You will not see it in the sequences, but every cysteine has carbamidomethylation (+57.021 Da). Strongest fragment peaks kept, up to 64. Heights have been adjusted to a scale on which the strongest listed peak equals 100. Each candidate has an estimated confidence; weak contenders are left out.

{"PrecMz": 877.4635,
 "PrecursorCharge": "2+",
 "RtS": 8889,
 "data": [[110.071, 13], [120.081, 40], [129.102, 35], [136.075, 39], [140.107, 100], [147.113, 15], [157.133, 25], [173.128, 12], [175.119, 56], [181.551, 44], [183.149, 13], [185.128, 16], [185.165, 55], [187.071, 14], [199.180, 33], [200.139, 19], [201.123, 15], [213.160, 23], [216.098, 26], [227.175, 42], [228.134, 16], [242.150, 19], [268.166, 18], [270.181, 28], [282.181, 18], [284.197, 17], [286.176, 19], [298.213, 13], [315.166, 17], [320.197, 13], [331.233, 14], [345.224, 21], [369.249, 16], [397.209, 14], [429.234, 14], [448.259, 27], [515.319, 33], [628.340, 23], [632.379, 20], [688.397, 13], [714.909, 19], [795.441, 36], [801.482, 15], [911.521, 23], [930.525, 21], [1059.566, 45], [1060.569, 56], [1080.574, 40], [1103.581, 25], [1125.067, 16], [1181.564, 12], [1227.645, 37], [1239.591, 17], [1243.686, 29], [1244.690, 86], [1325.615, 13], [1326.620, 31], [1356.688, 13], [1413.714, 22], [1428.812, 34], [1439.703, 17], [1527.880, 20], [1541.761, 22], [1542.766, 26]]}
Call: VIGAGEFGEVYK(prop)GMLK
Estimated confidence: 90%
PTMs: propionylation on K12; Chemical formula: C81H128N18O23S; Precursor mass error: +0.2 ppm; Bond coverage: 10 of 15; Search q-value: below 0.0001; Source protein: Ephrin type-A receptor 2 (EPHA2, P29317); Species: Homo sapiens; Stretches of unproven order: V1-I2, G8-V10, G13-L15
Ions assigned:
ion	m/z
F immonium	120.081
y1-H2O	129.102
Y immonium	136.075
y1	147.113
a2	185.165
b2	213.160
IGA internal	242.150
b3	270.181
y4	448.259
y5	632.379
y6	795.441
y9	1080.574
y10	1227.645
y11	1356.688
y12	1413.714
y14	1541.761
y14 isotope	1542.766

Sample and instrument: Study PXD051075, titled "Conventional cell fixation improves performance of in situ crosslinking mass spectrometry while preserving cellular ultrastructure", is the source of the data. The study's record names Escherichia coli and Homo sapiens. The sample: strain: A549; material: cells; treatment: 4% formaldehyde fixation; dose: 1 mM labeling reagent; time: 30 min labeling; medium: Ham's F-12K with 10% FBS. Digestion enzyme: trypsin. Acquisition: HCD on Orbitrap Eclipse.